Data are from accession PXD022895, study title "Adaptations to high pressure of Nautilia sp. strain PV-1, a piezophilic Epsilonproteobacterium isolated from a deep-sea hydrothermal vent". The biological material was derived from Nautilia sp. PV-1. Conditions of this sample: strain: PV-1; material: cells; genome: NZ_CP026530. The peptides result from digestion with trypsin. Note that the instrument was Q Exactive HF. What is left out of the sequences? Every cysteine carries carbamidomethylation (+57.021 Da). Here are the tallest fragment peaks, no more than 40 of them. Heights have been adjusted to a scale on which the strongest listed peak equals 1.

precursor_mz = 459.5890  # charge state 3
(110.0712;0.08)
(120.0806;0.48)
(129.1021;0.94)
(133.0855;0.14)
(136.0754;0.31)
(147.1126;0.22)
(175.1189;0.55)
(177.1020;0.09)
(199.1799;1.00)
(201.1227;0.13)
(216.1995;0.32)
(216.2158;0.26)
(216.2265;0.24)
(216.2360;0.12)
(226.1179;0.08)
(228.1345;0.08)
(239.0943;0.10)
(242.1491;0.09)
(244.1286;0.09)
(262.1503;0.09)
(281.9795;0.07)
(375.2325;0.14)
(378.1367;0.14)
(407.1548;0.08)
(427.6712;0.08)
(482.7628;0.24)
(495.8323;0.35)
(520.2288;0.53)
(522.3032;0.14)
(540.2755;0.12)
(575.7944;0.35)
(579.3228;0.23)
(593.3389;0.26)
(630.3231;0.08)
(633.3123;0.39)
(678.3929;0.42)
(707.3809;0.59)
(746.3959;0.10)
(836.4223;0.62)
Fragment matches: [(175.1189, "y1 +R"), (262.1503, "y2 +S"), (375.2325, "y3 +L"), (522.3032, "y4 +F"), (593.3389, "y5 +A"), (707.3809, "y6 +N"), (836.4223, "y7 +E"), (482.7628, "y8²⁺ +K"), (540.2755, "y9²⁺ +D"), (575.7944, "y10²⁺ +A"), (199.1799, "a2"), (201.1227, "int LS"), (244.1286, "int DK"), (120.0806, "immonium F")]
Best candidate: LLADKENAFLSR
Estimated probability: 99%
PTMs: none
Formula: C61H101N17O19
Bond coverage: 10 of 11
Precursor neutral mass: 1375.745 Da
Order not shown by the fragments: none